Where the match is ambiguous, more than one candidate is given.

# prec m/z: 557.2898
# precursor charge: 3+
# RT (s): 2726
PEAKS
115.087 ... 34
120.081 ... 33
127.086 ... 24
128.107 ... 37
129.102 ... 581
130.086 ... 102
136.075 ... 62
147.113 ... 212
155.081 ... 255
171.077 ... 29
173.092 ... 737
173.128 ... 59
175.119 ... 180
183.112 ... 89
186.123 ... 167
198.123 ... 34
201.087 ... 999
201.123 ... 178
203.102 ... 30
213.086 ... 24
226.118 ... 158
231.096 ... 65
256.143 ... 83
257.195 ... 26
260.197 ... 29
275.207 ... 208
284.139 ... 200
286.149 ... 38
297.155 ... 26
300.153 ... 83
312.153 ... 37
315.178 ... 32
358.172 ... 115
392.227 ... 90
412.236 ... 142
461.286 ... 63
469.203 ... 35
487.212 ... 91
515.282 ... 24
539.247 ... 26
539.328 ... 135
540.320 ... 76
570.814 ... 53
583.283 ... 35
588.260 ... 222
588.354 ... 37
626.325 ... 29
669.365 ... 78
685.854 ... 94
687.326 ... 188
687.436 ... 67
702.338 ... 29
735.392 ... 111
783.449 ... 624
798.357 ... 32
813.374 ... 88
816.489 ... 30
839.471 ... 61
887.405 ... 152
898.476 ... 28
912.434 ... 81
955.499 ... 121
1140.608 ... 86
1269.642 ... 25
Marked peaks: 147.113 -> y1 +K, 275.207 -> y2 +K, 461.286 -> y3 +W, 783.449 -> y6 +PQP, 392.227 -> y6^2, 898.476 -> y7 +D, 955.499 -> y8 +G, 1140.608 -> y10 +GK, 570.814 -> y10^2, 1269.642 -> y11 +E, 685.854 -> y12^2 +T, 735.392 -> y13^2 +V, 201.087 -> b2 +AE, 300.153 -> b3 +V, 887.405 -> b9, 129.102 -> y1-18, 130.086 -> y1-17, 257.195 -> y2-18, 669.365 -> y5-17, 626.325 -> y11-18^2, 173.092 -> a2, 173.128 -> VT-28 internal, 183.112 -> VT-18 internal, 186.123 -> GK internal, 198.123 -> PQ-28 internal, 201.123 -> VT internal, 203.102 -> TE-28 internal, 213.086 -> DP internal, 226.118 -> PQ internal, 231.096 -> TE internal, 256.143 -> PW-28 internal, 284.139 -> PW internal, 315.178 -> WK internal, 358.172 -> GKGD internal, 412.236 -> PWK internal
Candidate sequences: {"AEVTEGKGDPQPWKK": "99%"}
Mods: none
Elemental formula: C74H116N20O24
Bond coverage: 10 of 14
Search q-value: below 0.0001
Order taken from the database: A1-E2, G6-K7, P10-P12

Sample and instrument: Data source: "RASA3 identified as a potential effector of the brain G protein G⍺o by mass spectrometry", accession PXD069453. The biological source of the sample is Mus musculus. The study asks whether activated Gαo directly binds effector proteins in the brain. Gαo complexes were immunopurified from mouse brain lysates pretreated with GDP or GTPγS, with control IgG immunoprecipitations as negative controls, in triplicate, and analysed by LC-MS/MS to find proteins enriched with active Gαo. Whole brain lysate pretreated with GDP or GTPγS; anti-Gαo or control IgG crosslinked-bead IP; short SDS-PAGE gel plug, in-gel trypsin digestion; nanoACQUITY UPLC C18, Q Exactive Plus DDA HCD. Recorded for this sample: material: whole brain lysate immunoprecipitate; treatment: anti-Gαo IP, GTPγS; dose: 100 µM nucleotide; extract: gel plug in-gel tryptic digest. The sample was digested using trypsin. What were the spectra measured on? Q Exactive Plus.